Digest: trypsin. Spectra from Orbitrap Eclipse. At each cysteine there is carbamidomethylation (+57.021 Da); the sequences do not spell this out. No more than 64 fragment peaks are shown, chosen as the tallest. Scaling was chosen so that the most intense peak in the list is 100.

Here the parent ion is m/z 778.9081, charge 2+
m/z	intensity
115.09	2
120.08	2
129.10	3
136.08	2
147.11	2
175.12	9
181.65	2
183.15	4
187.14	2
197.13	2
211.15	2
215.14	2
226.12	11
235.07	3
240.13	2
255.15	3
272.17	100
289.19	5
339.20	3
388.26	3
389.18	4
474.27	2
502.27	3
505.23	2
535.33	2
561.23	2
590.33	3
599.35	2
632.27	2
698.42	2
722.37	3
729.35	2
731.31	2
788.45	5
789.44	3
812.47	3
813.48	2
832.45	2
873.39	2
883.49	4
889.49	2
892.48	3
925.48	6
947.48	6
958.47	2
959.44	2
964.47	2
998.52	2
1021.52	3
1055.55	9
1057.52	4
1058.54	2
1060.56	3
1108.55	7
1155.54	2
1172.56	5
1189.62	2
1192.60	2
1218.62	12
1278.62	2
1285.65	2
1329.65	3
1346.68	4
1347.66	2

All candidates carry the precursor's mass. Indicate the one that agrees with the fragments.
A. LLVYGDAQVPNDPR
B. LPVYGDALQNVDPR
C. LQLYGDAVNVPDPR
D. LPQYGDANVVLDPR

The answer is D, LPQYGDANVVLDPR. b and y ions matched: 4 for A, 6 for B, 4 for C and 17 for D.

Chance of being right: 99%
Ion assignments:
Imm-Y 136.08
y1 175.12
a2 183.15
b2 211.15
internal PQ 226.12
y2-NH3 255.15
y2 272.17
b3 339.20
internal PQY 389.18
a4 474.27
b4 502.27
internal PQYGD 561.23
y5 599.35
y6 698.42
y13++ 722.37
y7 812.47
y8 883.49
b9 958.47
y9 998.52
y10 1055.55
b10 1057.52
y11 1218.62
b12 1285.65
y12-NH3 1329.65
y12 1346.68
Probably mixed in: LTSM(+15.99)SEDELFVAAK (2+), giving y1 147.11, b2 215.14, y3 289.19, y4 388.26, y5 535.33, y8 892.48, y9 1021.52, y10 1108.55